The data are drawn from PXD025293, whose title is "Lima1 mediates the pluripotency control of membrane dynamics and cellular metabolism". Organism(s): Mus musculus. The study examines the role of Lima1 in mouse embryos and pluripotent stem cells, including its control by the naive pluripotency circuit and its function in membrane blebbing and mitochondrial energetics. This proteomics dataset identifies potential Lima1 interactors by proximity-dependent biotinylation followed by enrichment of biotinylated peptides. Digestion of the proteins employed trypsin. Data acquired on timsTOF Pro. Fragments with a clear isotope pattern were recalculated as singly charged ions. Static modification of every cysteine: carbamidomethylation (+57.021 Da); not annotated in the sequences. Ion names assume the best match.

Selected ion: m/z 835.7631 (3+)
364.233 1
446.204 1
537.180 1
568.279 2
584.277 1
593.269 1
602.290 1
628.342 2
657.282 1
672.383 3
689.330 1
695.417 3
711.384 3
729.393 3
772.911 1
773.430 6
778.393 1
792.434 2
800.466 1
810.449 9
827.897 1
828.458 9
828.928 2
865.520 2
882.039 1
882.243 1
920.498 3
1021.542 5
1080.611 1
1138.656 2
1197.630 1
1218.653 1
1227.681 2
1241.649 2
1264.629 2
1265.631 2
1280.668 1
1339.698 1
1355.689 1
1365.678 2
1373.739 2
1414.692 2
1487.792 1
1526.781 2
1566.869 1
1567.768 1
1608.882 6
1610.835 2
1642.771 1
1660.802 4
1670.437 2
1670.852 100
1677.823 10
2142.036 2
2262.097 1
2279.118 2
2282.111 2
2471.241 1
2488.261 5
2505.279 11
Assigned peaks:
672.383 → y(5)+
773.430 → y(6)+
920.498 → y(7)+
1021.542 → y(8)+
1264.629 → y(11)+
1365.678 → y(12)+
1677.823 → y(15)+
2142.036 → y(19)+
2279.118 → y(20)+
364.233 → b(3)+
628.342 → b(5)+
729.393 → b(6)+
828.458 → b(7)+
1241.649 → b(11)+
1355.689 → b(13)+
1660.802 → y(15)-NH3+
2262.097 → y(20)-NH3+
711.384 → b(6)-H2O+
810.449 → b(7)-H2O+
1280.668 → b(12)-H2O+
1567.768 → b(15)-H2O+
800.466 → a(7)+
2505.279 → parent+
1265.631 → y(11)+ 13C
Suggested sequence: LLHTYTVPSQTGGETFTFQIHK [99%]
PTMs: none
Chemical formula: C115H173N29O34
Mass error: -1.0 ppm
Share of listed intensity explained: 35%
Protein: Histone acetyltransferase type B catalytic subunit (Hat1, Q8BY71)
Location: 139-160
Specificity: one end was not made by the enzyme